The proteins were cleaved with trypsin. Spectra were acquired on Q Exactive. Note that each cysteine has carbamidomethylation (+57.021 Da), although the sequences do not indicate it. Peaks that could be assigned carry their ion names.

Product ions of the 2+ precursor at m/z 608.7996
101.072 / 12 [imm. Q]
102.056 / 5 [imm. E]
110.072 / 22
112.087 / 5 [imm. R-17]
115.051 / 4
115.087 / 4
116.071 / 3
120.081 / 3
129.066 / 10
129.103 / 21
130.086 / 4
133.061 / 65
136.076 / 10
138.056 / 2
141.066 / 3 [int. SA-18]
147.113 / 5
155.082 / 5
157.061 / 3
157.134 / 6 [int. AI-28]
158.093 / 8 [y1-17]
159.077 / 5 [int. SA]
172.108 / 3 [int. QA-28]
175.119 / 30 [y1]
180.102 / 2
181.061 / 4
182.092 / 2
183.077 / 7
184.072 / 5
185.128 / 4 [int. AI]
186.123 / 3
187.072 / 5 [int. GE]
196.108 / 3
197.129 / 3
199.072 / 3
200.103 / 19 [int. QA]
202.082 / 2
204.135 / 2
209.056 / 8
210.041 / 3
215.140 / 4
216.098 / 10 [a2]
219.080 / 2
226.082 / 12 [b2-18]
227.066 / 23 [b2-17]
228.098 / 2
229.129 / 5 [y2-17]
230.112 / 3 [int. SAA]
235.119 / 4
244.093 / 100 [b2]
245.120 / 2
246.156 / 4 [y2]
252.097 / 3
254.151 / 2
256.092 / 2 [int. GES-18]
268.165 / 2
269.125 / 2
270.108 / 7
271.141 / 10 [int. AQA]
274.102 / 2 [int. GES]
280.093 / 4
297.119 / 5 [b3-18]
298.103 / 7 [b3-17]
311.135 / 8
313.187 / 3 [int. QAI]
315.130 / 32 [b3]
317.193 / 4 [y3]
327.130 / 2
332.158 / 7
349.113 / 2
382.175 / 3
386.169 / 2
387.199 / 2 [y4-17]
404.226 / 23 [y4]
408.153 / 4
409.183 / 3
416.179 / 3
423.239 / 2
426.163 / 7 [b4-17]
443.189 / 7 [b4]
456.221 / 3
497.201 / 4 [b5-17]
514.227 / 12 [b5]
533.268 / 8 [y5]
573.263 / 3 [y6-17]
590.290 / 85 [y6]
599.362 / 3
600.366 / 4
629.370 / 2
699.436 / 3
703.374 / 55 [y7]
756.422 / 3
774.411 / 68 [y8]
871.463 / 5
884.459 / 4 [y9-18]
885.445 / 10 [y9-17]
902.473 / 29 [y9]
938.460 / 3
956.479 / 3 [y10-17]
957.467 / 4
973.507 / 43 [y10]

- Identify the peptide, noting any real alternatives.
  1. DQAQAIGESAAR, very strong